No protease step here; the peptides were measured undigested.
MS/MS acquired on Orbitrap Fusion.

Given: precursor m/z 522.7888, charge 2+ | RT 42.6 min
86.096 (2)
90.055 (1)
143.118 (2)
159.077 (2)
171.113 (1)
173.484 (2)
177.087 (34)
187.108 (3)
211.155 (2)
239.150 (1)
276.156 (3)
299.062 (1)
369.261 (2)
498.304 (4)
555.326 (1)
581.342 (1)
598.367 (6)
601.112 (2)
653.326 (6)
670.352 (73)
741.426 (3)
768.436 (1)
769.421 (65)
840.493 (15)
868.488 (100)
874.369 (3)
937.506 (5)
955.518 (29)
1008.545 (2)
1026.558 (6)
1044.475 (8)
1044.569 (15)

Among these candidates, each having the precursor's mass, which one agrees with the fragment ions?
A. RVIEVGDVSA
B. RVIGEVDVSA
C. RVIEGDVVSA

RVIEGDVVSA, labeled C. The matched b and y ions number 8 for A, 8 for B and 10 for C.

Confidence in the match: 0.99
What each peak is: b8 868.488, b6 670.352, b7 769.421, y2 177.087, b9 955.518, a8 840.493, precursor 1044.569, b6-NH3 653.326, b9-H2O 937.506, b4 498.304, a7 741.426, y3 276.156, VS internal 187.108, y2-H2O 159.077, b3 369.261, L/I immonium 86.096, b5 555.326, y1 90.055, b2-NH3 239.150